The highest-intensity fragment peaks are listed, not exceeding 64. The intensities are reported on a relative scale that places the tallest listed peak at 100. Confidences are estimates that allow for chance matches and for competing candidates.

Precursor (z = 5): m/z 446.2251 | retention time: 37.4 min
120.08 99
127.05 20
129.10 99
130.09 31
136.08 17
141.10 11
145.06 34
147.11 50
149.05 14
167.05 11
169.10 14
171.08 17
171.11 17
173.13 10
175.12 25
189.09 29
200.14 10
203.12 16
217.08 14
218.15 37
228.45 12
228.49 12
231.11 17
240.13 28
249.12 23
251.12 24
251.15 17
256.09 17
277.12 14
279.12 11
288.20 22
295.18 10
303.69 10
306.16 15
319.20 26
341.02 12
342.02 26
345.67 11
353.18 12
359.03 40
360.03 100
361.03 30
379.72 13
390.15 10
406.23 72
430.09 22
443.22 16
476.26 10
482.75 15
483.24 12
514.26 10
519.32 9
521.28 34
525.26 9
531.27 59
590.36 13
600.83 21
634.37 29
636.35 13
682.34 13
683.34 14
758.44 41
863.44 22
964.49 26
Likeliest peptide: GSEFMFEKAPAHHPAAISTAK
Confidence in the match: very high
Not ruled out: -
Modifications: none | Theoretical neutral mass: 2226.0892 Da | Mass error: -0.0 ppm | Explained intensity: 41% | Cleavages seen: 8 of 20 | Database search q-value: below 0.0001 | Protein match: RRP12-like protein (RRP12, Q5JTH9) | Neutral mass: 2226.089 Da
Assignments:
m/z 147.11: y1
m/z 218.15: y2
m/z 319.20: y3
m/z 406.23: y4
m/z 758.44: y8
m/z 379.72: y8++
m/z 600.83: y12++
m/z 636.35: y13++
m/z 145.06: b2
m/z 129.10: y1-H2O
m/z 130.09: y1-NH3
m/z 200.14: y2-H2O
m/z 127.05: b2-H2O
m/z 256.09: b3-H2O
m/z 240.13: internal APA
m/z 306.16: internal PAH
m/z 443.22: internal PAHH
m/z 120.08: F immonium

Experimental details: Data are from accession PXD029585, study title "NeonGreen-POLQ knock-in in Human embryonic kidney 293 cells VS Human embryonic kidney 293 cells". In terms of species, the sample is from Homo sapiens. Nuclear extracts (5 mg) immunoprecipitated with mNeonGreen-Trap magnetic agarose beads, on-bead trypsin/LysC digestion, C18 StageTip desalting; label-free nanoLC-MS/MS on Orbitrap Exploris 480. Proteins were cut into peptides with trypsin. Note that the data were acquired on Orbitrap Exploris 480 with HCD fragmentation.